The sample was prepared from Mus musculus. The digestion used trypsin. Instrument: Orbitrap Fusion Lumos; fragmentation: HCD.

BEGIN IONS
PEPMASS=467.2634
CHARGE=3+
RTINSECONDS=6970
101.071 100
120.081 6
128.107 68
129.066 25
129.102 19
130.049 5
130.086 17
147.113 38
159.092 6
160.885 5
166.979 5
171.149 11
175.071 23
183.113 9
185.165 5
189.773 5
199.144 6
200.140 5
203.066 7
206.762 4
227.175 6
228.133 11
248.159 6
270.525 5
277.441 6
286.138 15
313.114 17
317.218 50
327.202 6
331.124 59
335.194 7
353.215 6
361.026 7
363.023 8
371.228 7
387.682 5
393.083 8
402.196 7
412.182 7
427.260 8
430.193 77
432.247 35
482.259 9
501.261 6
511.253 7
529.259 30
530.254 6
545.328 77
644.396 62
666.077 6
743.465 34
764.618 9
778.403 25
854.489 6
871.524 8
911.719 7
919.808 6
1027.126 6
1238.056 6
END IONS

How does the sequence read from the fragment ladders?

From precursor m/z 467.2634 and charge 3+, the neutral mass comes to 1398.768 Da.

Series: y; read from: C-terminus; start: water plus a proton (19.018):
y1 147.113: +128.095 = K
y3 317.218: +170.105 = a gap (could be A + V, or G + L/I, in either order)
y4 432.247: +115.029 = D
y5 545.328: +113.081 = L/I
y6 644.396: +99.068 = V
y7 743.465: +99.069 = V
y8 871.524: +128.059 = Q
Delta (MH+ - last y): 528.25 = unidentified residues

Here is the b series, read from the N-terminus and starting from a proton (1.007):
b2 203.066: +202.059 = a gap (could be A + M, or D + S, in either order)
b3 331.124: +128.058 = Q
b4 430.193: +99.069 = V
b5 529.259: +99.066 = V

That gives <gap 202.059>QVVQVVLD<gap 170.105>K; these steps do not settle the rest. Each L may be isoleucine.

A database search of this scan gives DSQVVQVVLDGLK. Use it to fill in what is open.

The gap of 202.059 is DS, calculated 202.059.
The gap of 170.105 is GL, calculated 170.106.
Whole peptide: calculated 1398.772 Da, measured 1398.768.

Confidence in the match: 0.99
Interpreted peaks: 101.071 imm(Q) | 129.102 y1-H2O | 130.086 y1-NH3 | 147.113 y1 | 171.149 internal VV-CO | 175.071 a2 | 199.144 internal VV | 200.140 internal QV-CO | 203.066 b2 | 228.133 internal QV | 286.138 internal LDG | 313.114 b3-H2O | 317.218 y3 | 327.202 internal QVV | 331.124 b3 | 402.196 a4 | 412.182 b4-H2O | 427.260 y8-H2O^2 | 430.193 b4 | 432.247 y4 | 511.253 b5-H2O | 529.259 b5 | 545.328 y5 | 644.396 y6 | 743.465 y7 | 854.489 y8-NH3 | 871.524 y8